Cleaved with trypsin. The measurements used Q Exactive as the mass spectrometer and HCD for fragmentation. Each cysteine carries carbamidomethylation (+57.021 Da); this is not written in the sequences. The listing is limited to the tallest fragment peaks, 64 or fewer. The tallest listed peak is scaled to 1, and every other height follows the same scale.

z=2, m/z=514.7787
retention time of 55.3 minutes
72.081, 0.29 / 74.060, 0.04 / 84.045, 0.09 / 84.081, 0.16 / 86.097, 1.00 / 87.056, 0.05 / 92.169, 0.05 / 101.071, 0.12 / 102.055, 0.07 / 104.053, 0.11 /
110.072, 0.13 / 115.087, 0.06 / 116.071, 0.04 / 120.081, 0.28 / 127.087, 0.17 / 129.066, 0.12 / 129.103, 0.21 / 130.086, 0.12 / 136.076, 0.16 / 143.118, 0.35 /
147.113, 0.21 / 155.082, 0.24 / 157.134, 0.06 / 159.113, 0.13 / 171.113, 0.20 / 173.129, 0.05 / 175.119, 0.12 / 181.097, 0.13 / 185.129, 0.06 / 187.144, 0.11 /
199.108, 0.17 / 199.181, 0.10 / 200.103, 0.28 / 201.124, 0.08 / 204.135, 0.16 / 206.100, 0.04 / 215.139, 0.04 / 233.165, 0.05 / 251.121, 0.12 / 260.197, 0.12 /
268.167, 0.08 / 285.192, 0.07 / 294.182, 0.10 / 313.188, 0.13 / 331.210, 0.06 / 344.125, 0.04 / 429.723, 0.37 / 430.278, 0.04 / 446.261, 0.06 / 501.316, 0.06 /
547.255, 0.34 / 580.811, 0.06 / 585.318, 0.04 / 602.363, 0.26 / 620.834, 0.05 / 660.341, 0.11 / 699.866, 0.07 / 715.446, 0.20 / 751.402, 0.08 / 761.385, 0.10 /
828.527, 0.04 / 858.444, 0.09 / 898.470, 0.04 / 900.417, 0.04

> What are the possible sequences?
GIPTLPMN(deam)GK - 0.95

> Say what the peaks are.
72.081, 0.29 [none] / 74.060, 0.04 [Imm-T] / 84.045, 0.09 [none] / 84.081, 0.16 [Imm-K-NH3] / 86.097, 1.00 [Imm-L/I] / 87.056, 0.05 [none] / 92.169, 0.05 [none] / 101.071, 0.12 [none] / 102.055, 0.07 [none] / 104.053, 0.11 [Imm-M] /
110.072, 0.13 [none] / 115.087, 0.06 [none] / 116.071, 0.04 [none] / 120.081, 0.28 [none] / 127.087, 0.17 [none] / 129.066, 0.12 [none] / 129.103, 0.21 [y1-H2O] / 130.086, 0.12 [y1-NH3] / 136.076, 0.16 [none] / 143.118, 0.35 [a2] /
147.113, 0.21 [y1] / 155.082, 0.24 [none] / 157.134, 0.06 [none] / 159.113, 0.13 [none] / 171.113, 0.20 [b2] / 173.129, 0.05 [none] / 175.119, 0.12 [none] / 181.097, 0.13 [none] / 185.129, 0.06 [none] / 187.144, 0.11 [none] /
199.108, 0.17 [none] / 199.181, 0.10 [none] / 200.103, 0.28 [none] / 201.124, 0.08 [none] / 204.135, 0.16 [y2] / 206.100, 0.04 [none] / 215.139, 0.04 [none] / 233.165, 0.05 [none] / 251.121, 0.12 [none] / 260.197, 0.12 [none] /
268.167, 0.08 [b3] / 285.192, 0.07 [none] / 294.182, 0.10 [none] / 313.188, 0.13 [none] / 331.210, 0.06 [none] / 344.125, 0.04 [int PMN(deam)] / 429.723, 0.37 [y8^2+] / 430.278, 0.04 [none] / 446.261, 0.06 [none] / 501.316, 0.06 [none] /
547.255, 0.34 [y5] / 580.811, 0.06 [none] / 585.318, 0.04 [none] / 602.363, 0.26 [none] / 620.834, 0.05 [none] / 660.341, 0.11 [y6] / 699.866, 0.07 [none] / 715.446, 0.20 [none] / 751.402, 0.08 [none] / 761.385, 0.10 [y7] /
828.527, 0.04 [none] / 858.444, 0.09 [y8] / 898.470, 0.04 [none] / 900.417, 0.04 [none]

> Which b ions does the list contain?
b2 and b3.

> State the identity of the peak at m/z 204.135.
m/z: 204.135 | Ion: y2 | Description: the last 2 residues (GK), charge 1+

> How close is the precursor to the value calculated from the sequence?
The theoretical value, m/z 514.7759, yields a relative error of +5.5 ppm.

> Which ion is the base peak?
m/z 86.097 is identified as Imm-L/I, representing the immonium ion of leucine or isoleucine.